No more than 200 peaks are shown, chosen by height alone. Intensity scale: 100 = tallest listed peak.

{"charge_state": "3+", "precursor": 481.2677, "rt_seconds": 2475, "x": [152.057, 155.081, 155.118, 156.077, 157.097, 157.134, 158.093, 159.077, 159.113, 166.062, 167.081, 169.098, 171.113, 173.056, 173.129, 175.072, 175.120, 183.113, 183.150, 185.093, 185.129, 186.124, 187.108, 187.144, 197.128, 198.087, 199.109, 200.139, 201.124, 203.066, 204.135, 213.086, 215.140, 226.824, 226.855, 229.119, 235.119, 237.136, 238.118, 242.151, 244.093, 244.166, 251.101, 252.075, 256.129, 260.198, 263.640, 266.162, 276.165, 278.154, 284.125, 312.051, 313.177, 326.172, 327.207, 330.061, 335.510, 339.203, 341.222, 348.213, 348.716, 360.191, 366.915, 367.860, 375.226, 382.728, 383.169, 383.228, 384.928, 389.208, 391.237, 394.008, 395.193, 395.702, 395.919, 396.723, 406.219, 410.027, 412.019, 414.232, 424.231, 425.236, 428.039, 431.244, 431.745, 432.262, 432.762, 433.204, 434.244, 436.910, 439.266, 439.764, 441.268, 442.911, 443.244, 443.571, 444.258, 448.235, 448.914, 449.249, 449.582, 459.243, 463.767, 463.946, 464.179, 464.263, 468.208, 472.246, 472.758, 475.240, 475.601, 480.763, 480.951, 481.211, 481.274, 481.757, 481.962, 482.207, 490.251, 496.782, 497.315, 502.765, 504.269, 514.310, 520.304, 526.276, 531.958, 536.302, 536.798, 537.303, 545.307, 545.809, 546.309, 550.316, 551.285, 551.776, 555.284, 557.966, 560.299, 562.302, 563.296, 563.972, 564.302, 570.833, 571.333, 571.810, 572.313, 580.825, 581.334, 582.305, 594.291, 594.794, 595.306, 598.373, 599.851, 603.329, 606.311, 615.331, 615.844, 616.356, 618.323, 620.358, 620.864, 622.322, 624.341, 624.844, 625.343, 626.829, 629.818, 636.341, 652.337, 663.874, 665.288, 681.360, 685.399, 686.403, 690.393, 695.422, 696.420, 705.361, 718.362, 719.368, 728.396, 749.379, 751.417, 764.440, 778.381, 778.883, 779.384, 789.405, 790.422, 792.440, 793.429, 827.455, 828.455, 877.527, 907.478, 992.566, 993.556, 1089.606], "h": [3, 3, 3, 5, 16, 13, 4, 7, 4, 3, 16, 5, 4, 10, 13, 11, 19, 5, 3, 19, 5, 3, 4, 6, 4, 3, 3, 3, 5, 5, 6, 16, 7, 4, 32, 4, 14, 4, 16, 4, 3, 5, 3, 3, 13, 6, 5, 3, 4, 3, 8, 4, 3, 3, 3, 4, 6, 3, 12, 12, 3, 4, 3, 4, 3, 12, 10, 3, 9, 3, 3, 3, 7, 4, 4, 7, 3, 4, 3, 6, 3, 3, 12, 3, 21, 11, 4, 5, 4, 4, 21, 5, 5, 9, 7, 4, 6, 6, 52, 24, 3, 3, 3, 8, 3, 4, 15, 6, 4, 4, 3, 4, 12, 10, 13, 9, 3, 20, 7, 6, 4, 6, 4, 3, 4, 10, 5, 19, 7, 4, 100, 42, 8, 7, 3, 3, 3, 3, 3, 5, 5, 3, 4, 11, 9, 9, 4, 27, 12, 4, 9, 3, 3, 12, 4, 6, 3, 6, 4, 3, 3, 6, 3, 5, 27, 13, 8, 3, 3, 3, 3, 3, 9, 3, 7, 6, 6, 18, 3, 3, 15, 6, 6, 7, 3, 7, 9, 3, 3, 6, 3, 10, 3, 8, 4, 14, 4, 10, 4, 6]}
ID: DSVTLVHKGNIMK [good, 90%]
Protein match: Isocitrate dehydrogenase [NADP] (icd, P08200); Position in protein: 223-235; Species: Escherichia coli
Fragment ions: 175.072 (a2), 203.066 (b2), 278.154 (y2), 284.125 (b3-H2O), 391.237 (y3), 414.232 (y7^2), 431.745 (b8-H2O^2), 463.767 (y8^2), 520.304 (y9^2), 526.276 (b10^2), 562.302 (y5), 570.833 (y10^2), 571.333 (y10^2 iso1), 615.331 (b6), 620.358 (y11^2), 620.864 (y11^2 iso1), 663.874 (y12^2), 690.393 (y6), 827.455 (y7), 828.455 (y7 iso1)

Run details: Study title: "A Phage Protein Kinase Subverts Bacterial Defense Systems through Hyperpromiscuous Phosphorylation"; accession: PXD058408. Organism(s): Escherichia coli. Conditions of this sample: material: cells. Protein digestion was performed with trypsin. Fragmentation by HCD.